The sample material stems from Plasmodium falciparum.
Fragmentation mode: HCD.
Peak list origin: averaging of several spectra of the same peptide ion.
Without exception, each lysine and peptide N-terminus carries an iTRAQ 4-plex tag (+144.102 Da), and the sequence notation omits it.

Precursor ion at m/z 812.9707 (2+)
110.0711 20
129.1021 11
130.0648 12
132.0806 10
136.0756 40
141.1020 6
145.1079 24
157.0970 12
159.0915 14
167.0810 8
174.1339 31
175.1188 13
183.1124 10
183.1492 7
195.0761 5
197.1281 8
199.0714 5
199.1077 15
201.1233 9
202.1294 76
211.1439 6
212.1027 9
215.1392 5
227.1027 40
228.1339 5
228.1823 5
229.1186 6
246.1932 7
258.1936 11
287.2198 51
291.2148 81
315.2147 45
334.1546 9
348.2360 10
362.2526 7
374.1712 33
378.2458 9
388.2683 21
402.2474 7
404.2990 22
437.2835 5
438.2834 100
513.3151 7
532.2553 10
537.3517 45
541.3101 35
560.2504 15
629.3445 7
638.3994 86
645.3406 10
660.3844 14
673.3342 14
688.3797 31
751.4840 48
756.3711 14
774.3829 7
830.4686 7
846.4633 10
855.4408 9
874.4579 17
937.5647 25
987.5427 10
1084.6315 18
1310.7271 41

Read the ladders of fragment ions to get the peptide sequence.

The precursor sits at m/z 812.9707 with charge 2+, so the neutral mass is 1623.927 Da.

The y ladder begins at 19.018 (water plus a proton) and is read from the C-terminus:
y1 291.2148: +272.1970 = K(+144.10)
y2 438.2834: +147.0686 = F
y3 537.3517: +99.0683 = V
y4 638.3994: +101.0477 = T
y5 751.4840: +113.0846 = L/I
y6 937.5647: +186.0807 = W
y7 1084.6315: +147.0668 = F
y9 1310.7271: +226.0956 = a gap that fits E + P (order open)
Gap between the last y ion and the whole peptide (MH+): 314.21 = a gap that fits A + V, or G + L/I, after taking off the terminal +144.10 (order open)

b series, N-terminal end first, starting from the mass of a proton (1.007):
b1 202.1294: +201.1221 = G with the terminal +144.10
b2 315.2147: +113.0853 = L/I
b4 541.3101: +226.0954 = a gap that fits E + P (order open)
b5 688.3797: +147.0696 = F
b6 874.4579: +186.0782 = W
b7 987.5427: +113.0848 = L/I

So far the sequence reads GL[226.0954 Da]FWLTVFK, with masses in place of the unread parts. Each L may be isoleucine.

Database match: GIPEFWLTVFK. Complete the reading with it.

The gap of 226.0954 is PE, calculated 226.095.
Peptide mass: 1623.927 Da (calculated).

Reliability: 99%
Peak labels:
145.1079	whole tag
159.0915	W immonium
174.1339	a1+
183.1124	int(TV-H2O)
183.1492	int(IP-CO)
197.1281	int(LT-H2O)
199.1077	int(PE-CO)
201.1233	int(TV)
202.1294	b1+
211.1439	int(IP)
215.1392	int(LT)
227.1027	int(PE)
287.2198	a2+
291.2148	y1+
315.2147	b2+
334.1546	int(FW)
374.1712	int(PEF)
438.2834	y2+
513.3151	a4+
537.3517	y3+
541.3101	b4+
560.2504	int(PEFW)
638.3994	y4+
660.3844	a5+
673.3342	int(PEFWL)
688.3797	b5+
751.4840	y5+
774.3829	int(PEFWLT)
846.4633	a6+
874.4579	b6+
937.5647	y6+
987.5427	b7+
1084.6315	y7+
1310.7271	y9+